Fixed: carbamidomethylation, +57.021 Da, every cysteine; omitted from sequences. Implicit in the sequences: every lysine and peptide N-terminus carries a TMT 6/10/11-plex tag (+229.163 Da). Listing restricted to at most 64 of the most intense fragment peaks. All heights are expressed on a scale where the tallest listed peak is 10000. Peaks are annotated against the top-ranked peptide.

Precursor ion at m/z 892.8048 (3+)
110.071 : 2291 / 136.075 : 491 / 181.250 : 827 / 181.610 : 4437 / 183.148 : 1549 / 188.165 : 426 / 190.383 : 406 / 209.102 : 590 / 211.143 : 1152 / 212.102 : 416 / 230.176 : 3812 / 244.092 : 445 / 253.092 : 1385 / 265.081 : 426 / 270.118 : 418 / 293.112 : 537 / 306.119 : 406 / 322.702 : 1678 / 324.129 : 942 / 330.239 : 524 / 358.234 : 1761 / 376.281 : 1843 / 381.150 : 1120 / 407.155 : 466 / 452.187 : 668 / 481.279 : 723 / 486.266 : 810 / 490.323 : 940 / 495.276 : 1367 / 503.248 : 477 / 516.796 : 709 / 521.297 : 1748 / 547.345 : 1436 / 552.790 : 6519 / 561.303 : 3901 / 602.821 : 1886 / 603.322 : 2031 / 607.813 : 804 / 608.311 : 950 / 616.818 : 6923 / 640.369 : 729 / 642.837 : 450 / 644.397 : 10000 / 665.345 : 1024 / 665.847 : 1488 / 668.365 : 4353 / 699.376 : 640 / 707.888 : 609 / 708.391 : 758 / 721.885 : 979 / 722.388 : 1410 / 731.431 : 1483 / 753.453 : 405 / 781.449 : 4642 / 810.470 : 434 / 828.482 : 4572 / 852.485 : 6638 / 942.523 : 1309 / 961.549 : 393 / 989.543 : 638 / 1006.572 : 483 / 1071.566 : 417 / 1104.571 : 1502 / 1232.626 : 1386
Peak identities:
* 376.281 = y1+ +K
* 490.323 = y2+ +N
* 547.345 = y3+ +G
* 644.397 = y4+ +P
* 322.702 = y4++
* 731.431 = y5+ +S
* 828.482 = y6+ +P
* 942.523 = y7+ +N
* 1071.566 = y8+ +E
* 358.234 = b1+ +Q
* 521.297 = b2+ +Y
* 668.365 = b3+ +F
* 781.449 = b4+ +I
* 852.485 = b5+ +A
* 989.543 = b6+ +H
* 495.276 = b6++
* 1104.571 = b7+ +D
* 552.790 = b7++
* 1232.626 = b8+ +Q
* 616.818 = b8++
* 665.345 = b9++ +P
* 721.885 = b10++ +I
* 810.470 = y6-H2O+
* 665.847 = y10-NH3++
* 486.266 = b6-H2O++
* 607.813 = b8-H2O++
* 608.311 = b8-NH3++
* 330.239 = a1+
* 640.369 = a3+
* 753.453 = a4+
* 961.549 = a6+
* 183.148 = internal PI-CO
* 209.102 = internal AH
* 211.143 = internal PI
* 212.102 = internal NP
* 244.092 = internal DQ
* 253.092 = internal HD
* 293.112 = internal YE
* 324.129 = internal AHD
* 381.150 = internal HDQ
* 407.155 = internal YEN
* 110.071 = imm. H
* 136.075 = imm. Y
* 722.388 = b10++ isotope
Peptide call: QYFIAHDQPIYENPSPGNK (confidence 99%)
Formula: C117[13C]8H184N28[15N]2O35; Calculated mass: 2675.3749 Da; Precursor error: +6.6 ppm; Share of listed intensity explained: 77%; Source protein: Altronate dehydratase (uxaA, P42604); Measured neutral mass: 2675.393 Da; Stretches of unproven order: none

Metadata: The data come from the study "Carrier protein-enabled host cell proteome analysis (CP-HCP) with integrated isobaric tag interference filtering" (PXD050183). Biological source: Escherichia coli. The digestion used trypsin. Instrument: Orbitrap Fusion (fragmentation by HCD).